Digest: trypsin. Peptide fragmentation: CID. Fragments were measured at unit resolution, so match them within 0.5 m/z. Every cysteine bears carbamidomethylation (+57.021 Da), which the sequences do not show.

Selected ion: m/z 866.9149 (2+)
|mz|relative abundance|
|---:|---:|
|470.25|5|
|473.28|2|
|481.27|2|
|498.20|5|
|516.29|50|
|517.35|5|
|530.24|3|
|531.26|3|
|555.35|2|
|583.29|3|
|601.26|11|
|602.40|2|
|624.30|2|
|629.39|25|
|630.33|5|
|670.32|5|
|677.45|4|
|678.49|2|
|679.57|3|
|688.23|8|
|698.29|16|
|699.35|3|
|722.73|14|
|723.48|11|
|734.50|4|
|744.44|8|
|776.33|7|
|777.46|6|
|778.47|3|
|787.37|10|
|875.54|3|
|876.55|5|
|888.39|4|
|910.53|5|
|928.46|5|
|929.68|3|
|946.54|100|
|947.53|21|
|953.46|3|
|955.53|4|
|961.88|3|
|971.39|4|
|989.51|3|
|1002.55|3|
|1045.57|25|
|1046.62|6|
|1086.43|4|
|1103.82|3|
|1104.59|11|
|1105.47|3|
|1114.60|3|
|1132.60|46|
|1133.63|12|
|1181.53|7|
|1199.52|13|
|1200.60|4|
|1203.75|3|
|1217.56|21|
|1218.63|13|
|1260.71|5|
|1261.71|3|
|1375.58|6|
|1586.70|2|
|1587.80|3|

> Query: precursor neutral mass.
From (m/z − 1.00728) × 2 we get 1731.815 Da.

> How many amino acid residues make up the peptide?
A total of 17 residues.

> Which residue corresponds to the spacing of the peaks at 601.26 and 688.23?
Peak-to-peak difference 86.97; matches serine (S), residue mass 87.03.

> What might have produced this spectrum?
DIEDGASVTTDLPQGSK
ID confidence: confident, 99%

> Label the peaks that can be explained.
473.28 = b4, 498.20 = y5-H2O, 516.29 = y5, 517.35 = y5 iso1, 530.24 = b5, 583.29 = b6-H2O, 601.26 = b6, 629.39 = y6, 630.33 = y6 iso1, 670.32 = b7-H2O, 688.23 = b7, 744.44 = y7, 787.37 = b8, 888.39 = b9, 928.46 = y9-H2O, 946.54 = y9, 947.53 = y9 iso1, 971.39 = b10-H2O, 989.51 = b10, 1045.57 = y10, 1046.62 = y10 iso1, 1086.43 = b11-H2O, 1104.59 = b11, 1105.47 = b11 iso1, 1114.60 = y11-H2O, 1132.60 = y11, 1133.63 = y11 iso1, 1199.52 = b12-H2O, 1200.60 = b12-H2O iso1, 1203.75 = y12, 1217.56 = b12, 1218.63 = b12 iso1, 1260.71 = y13, 1261.71 = y13 iso1, 1586.70 = b16, 1587.80 = b16 iso1